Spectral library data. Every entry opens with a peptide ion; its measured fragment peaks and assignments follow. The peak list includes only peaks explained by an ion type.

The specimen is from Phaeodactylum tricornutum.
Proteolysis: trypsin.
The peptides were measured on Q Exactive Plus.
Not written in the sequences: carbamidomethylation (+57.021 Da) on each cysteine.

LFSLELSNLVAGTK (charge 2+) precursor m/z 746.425
120.081 100 imm(F)
129.102 17 y1-H2O
130.086 8 y1-NH3
147.113 14 y1
159.076 6 int. GT
173.128 19 int. SL-CO
200.139 15 int. NL-CO
201.124 19 int. SL
215.139 9 int. LE-CO
228.135 6 int. NL
233.165 57 a2
235.108 11 int. FS
243.133 10 int. LE
261.159 31 b2
305.182 14 y3
315.166 7 int. LSN
330.182 23 b3-H2O
348.191 20 b3
376.219 28 y4
475.288 13 y5
702.414 8 y7
789.446 24 y8
902.529 23 y9
1031.570 19 y10
1144.658 7 y11
1231.684 16 y12
Assignment confidence: 0.99